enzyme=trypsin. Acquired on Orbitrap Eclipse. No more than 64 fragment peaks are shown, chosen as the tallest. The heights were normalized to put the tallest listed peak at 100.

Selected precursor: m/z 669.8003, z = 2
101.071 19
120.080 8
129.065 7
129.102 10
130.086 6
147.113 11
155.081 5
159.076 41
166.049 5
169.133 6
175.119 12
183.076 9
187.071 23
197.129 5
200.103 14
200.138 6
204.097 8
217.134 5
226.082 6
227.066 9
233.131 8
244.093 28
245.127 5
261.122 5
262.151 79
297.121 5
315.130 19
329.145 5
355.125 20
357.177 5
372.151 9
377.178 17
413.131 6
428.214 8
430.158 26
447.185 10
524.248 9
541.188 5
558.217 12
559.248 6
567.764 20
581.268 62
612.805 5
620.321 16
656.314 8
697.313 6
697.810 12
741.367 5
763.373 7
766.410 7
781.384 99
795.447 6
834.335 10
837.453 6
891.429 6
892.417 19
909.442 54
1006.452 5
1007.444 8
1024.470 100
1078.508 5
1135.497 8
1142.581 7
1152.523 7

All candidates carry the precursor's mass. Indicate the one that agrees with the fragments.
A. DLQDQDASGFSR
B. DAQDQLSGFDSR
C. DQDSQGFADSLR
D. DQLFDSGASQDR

B, peptide DAQDQLSGFDSR.

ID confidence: 0.99
Fragment assignments:
y9: 1024.470
y7: 781.384
y2: 262.151
y5: 581.268
y8: 909.442
a2: 159.076
int. QD: 244.093
b4: 430.158
b2: 187.071
y10-H2O 2+: 567.764
b3: 315.130
y8-NH3: 892.417
Imm-Q: 101.071
y3: 377.178
int. AQ: 200.103
b5: 558.217
y1: 175.119
int. QDQ: 372.151
y4: 524.248
Imm-F: 120.080
y10-NH3: 1135.497
y9-NH3: 1007.444
y10: 1152.523
y7-H2O: 763.373
y8-H2O: 891.429
b4-NH3: 413.131
y2-NH3: 245.127
b5-NH3: 541.188
int. DQL: 357.177
b3-H2O: 297.121
y9-H2O: 1006.452